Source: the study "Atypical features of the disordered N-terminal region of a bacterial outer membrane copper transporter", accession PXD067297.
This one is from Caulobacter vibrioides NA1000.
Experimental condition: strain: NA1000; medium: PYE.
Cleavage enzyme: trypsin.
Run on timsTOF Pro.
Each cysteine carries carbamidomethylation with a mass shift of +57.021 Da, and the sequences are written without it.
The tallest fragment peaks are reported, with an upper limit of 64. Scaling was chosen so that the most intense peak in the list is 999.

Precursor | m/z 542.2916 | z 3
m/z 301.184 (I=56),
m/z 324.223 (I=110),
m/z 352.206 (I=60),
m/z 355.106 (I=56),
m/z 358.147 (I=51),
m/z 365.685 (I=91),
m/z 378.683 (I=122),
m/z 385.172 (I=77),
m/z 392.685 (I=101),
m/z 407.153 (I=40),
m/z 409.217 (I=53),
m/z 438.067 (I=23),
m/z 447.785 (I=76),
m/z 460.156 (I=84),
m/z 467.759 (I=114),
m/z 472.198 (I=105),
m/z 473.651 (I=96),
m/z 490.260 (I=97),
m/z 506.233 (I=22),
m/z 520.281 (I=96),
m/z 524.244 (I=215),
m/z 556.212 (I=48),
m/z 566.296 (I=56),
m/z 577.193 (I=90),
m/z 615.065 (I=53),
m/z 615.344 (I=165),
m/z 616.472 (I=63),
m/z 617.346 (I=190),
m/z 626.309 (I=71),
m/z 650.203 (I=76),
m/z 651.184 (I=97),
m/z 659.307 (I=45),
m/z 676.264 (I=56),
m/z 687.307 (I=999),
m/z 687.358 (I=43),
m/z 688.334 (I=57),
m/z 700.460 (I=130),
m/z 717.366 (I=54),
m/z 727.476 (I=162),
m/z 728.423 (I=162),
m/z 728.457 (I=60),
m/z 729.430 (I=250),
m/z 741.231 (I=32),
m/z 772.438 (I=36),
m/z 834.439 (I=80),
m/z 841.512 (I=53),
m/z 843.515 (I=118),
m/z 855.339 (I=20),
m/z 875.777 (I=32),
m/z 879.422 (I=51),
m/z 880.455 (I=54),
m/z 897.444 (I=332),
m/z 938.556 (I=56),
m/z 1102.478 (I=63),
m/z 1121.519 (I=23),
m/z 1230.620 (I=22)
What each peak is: y3 = 301.18 | y6 = 615.34 | y7 = 728.42 | y8 = 841.51 | y9 = 938.56 | b4 = 409.22 | b5 = 524.24 | b6 = 687.31 | b7^2+ = 392.69 | b8 = 897.44 | b5-18 = 506.23 | a6 = 659.31
Possible sequences:
1. THGLDYPLIINSGPK (0.99)
Calculated monoisotopic mass: 1623.8621 Da
Error: -5.6 ppm
Matched intensity: 40%
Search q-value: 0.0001
Organism: Caulobacter vibrioides